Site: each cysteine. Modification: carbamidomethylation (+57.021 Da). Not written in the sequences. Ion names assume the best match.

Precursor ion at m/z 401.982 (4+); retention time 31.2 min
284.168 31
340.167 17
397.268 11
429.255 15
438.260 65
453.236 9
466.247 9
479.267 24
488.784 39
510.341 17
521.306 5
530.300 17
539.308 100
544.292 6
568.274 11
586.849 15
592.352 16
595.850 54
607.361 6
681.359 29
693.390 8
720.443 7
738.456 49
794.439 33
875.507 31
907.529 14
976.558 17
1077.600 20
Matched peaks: 510.341 [y4]; 738.456 [y6]; 875.507 [y7]; 438.260 [y7++]; 976.558 [y8]; 488.784 [y8++]; 1077.600 [y9]; 539.308 [y9++]; 595.850 [y10++]; 607.361 [y5-H2O]; 720.443 [y6-H2O]; 429.255 [y7-H2O++]; 530.300 [y9-H2O++]; 586.849 [y10-H2O++]
Peptide: ATEIITTHIDILHK
Reliability: secure, 99%
PTMs: none; Formula: C72H121N19O22; Share of listed intensity explained: 67%; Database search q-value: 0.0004; Measured neutral mass: 1603.899 Da

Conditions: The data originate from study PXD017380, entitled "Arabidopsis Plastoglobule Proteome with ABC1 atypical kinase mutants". Organism(s): Arabidopsis thaliana. Conditions of this sample: strain: Col-0; time: 2.5 weeks growth; medium: soil, 16 hour photoperiod. Proteolysis was carried out with trypsin. Measurements were performed with Q Exactive as the instrument.